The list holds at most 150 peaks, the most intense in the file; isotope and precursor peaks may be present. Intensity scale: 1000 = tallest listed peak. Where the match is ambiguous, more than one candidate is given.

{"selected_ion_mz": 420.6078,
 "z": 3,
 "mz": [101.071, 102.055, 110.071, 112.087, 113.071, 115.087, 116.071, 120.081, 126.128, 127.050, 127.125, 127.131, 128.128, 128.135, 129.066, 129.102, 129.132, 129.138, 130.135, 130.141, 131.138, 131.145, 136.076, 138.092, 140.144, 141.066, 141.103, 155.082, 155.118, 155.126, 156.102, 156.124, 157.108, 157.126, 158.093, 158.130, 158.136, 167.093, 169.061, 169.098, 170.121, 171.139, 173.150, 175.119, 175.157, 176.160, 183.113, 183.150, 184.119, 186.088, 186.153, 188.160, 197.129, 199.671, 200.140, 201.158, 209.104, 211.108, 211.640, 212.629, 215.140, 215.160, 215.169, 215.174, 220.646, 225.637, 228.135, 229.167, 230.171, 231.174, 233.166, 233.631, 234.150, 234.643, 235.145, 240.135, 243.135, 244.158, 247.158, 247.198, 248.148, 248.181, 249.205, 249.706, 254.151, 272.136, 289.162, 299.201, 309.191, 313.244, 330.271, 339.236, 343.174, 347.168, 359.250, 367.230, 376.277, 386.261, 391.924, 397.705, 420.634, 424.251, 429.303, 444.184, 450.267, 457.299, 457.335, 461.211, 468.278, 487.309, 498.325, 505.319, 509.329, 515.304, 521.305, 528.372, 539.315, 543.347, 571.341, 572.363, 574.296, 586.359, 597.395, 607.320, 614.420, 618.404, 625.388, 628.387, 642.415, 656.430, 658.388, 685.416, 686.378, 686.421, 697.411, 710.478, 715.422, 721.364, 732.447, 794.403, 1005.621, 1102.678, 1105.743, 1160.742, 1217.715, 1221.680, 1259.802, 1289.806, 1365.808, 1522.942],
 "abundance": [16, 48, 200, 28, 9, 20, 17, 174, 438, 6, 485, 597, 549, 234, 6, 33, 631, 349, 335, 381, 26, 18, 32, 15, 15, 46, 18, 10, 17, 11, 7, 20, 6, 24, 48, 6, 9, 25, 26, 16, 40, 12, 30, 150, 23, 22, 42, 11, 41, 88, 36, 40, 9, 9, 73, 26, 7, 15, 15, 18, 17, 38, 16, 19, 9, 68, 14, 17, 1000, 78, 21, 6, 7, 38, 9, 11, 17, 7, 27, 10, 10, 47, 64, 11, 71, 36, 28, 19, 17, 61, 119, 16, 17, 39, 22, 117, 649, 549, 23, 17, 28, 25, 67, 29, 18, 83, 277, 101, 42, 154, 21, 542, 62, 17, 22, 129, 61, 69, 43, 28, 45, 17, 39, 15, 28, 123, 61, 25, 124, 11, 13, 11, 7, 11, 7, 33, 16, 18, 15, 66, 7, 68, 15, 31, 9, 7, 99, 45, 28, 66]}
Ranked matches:
#1 VK(tmt)ANLEK(tmt) 99%
PTMs: a TMT 6/10/11-plex tag on K2 and a TMT 6/10/11-plex tag on K7 | Calculated mass: 1258.8015 Da | Mass error: +0.1 ppm | Intensity explained: 63% | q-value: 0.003 | Protein: Myosin-9 (MYH9, P35579) | Location: 1211-1217 | Species: Homo sapiens
Interpreted peaks:
102.055: immonium E
126.128: reporter
127.125: reporter
127.131: reporter
128.128: reporter
128.135: reporter
129.132: reporter
129.138: reporter
130.135: reporter
130.141: reporter
131.138: reporter
131.145: reporter
230.171: cleaved tag
231.174: cleaved tag iso1
244.158: y2-H2O++
359.250: y1-NH3
376.277: y1
457.335: b2
487.309: y2-H2O
505.319: y2
528.372: b3
543.347: internal-K(tmt)AN
572.363: y6-NH3++
614.420: a4
618.404: y3
625.388: b4-NH3
642.415: b4
656.430: internal-K(tmt)ANL
715.422: y4-NH3
732.447: y4
1160.742: y6

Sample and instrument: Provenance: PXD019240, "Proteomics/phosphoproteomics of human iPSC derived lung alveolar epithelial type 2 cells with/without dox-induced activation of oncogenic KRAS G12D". The analysed material came from Homo sapiens. Protein cleavage by trypsin. Instrument: Q Exactive HF-X. Note that fragments of known charge are reported as if singly charged.